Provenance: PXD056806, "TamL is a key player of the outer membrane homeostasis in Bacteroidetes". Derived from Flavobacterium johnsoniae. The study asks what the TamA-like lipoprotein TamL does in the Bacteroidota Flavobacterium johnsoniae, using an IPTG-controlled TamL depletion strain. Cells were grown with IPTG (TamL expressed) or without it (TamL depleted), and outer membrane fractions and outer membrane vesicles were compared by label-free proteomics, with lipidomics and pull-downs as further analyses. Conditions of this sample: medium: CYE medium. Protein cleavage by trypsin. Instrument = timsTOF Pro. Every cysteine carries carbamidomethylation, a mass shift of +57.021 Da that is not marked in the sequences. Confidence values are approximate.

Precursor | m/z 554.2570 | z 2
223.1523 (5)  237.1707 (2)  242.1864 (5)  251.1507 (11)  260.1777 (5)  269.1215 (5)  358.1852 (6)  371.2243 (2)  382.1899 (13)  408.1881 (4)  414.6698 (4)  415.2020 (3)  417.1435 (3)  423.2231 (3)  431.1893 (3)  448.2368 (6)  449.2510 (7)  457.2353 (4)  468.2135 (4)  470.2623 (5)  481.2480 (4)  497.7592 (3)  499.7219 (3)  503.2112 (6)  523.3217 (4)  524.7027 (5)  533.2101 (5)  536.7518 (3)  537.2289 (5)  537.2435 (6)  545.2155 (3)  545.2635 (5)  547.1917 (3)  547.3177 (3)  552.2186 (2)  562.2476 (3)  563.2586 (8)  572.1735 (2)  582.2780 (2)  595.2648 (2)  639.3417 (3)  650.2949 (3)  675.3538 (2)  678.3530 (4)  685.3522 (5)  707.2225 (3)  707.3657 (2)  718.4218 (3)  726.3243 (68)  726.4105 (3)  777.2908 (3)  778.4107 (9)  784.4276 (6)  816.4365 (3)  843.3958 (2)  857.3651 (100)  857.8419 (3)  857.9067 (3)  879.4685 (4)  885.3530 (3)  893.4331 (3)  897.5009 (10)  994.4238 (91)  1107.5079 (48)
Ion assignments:
448.24	y3
563.26	y4
726.32	y5
857.37	y6
994.42	y7
251.15	b2
382.19	b3
223.15	a2
1107.51	parent
Putative peptide: LHMYDCLR (confidence 99%)
Mods: only the fixed ones
Formula: C47H74N14O13S2
Theoretical neutral mass: 1106.5001 Da
Precursor mass error: -0.6 ppm
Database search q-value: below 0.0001
Order taken from the database: C6-R8